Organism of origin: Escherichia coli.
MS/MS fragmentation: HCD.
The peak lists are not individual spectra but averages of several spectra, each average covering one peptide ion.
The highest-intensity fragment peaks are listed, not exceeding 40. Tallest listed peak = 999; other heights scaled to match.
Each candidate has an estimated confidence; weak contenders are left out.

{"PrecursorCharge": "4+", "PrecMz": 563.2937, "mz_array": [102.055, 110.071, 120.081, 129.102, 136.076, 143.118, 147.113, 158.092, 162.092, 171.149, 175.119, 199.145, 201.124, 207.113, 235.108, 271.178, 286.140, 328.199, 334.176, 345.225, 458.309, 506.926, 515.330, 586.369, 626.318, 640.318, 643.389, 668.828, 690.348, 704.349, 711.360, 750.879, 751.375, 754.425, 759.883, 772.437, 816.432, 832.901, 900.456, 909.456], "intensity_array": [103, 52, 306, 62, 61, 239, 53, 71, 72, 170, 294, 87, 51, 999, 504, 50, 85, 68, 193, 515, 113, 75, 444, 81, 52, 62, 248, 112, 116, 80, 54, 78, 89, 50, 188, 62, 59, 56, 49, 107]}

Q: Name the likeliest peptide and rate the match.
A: SFVVADIPGLIEGAAEGAGLGIR, carrying a potassium ion in place of a proton (+37.956 Da) at an undetermined site
Confidence in the match: confident
Alternative assignments: nothing close

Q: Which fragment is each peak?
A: 175.119 -> y1 +R; 345.225 -> y3 +GI; 458.309 -> y4 +L; 515.330 -> y5 +G; 586.369 -> y6 +A; 643.389 -> y7 +G; 772.437 -> y8 +E; 711.360 -> y15^2; 759.883 -> y16^2 +P; 816.432 -> y17^2 +I; 909.456 -> y19^2 +AD; 235.108 -> b2 +SF; 334.176 -> b3 +V; 158.092 -> y1-17; 271.178 -> y2-17; 328.199 -> y3-17; 754.425 -> y8-18; 750.879 -> y16-18^2; 751.375 -> y16-17^2; 900.456 -> y19-18^2; 207.113 -> a2; 171.149 -> int(VV-28); 199.145 -> int(VV); 286.140 -> int(VAD); 102.055 -> imm. E; 120.081 -> imm. F

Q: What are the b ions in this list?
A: b2 and b3.

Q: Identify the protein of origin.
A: GTPase ObgE/CgtA (obgE, P42641), residues 208 to 230.

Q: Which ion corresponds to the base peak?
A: The peak at m/z 207.113 comes from a2, that is, the first 2 residues (SF), charge 1+, minus CO.

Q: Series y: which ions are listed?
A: y1, y3, y4, y5, y6, y7, y8, y15, y16, y17 and y19.